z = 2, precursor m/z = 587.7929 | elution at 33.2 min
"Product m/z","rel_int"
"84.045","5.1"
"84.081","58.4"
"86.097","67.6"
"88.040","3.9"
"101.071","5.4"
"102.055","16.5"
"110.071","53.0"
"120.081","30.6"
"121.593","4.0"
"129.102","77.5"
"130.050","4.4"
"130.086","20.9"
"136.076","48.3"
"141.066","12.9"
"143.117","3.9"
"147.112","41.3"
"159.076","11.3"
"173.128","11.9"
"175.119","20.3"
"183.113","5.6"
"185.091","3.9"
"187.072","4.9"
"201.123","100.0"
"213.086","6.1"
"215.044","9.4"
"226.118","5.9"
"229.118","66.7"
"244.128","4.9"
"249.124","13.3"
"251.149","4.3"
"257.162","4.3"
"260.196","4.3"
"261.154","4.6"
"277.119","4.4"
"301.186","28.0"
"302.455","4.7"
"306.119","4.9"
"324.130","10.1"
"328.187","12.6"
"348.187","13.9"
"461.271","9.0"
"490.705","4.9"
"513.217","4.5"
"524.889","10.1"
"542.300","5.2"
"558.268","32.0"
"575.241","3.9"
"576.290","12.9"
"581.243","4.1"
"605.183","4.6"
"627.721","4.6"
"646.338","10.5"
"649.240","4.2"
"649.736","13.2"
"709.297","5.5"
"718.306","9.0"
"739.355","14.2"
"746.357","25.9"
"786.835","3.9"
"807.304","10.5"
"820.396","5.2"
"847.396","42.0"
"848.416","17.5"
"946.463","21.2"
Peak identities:
| m/z | ion |
|---|---|
| 147.11 | y1 |
| 301.19 | y3 |
| 558.27 | y5 |
| 847.40 | y8 |
| 946.46 | y9 |
| 229.12 | b2 |
| 328.19 | b3 |
| 129.10 | y1-H2O |
| 130.09 | y1-NH3 |
| 88.04 | a1 |
| 201.12 | a2 |
| 84.08 | imm(K-NH3) |
| 86.10 | imm(L/I) |
Rank 1: DIVTSTPC[Carbamidomethyl]PGK
How sure: almost certain
Alternative assignments: none in contention
Elemental formula: C49H83N13O18S
Theoretical neutral mass: 1173.5700 Da
Error: +1.1 ppm
Intensity explained: 52%
Bonds covered: 5 of 10
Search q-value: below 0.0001
Protein: Uncharacterized protein (A0A7M7LJY4)
Residues: 189-199
Order taken from the database: D1-I2, T4-T6, P7-C8, P9-G10

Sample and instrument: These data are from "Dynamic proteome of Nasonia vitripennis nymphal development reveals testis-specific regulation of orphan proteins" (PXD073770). Sampled organism(s): Nasonia vitripennis. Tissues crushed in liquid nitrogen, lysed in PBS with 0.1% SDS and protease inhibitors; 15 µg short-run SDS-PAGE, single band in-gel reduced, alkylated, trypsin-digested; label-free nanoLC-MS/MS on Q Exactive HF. Cleaved with trypsin. Run on Q Exactive HF.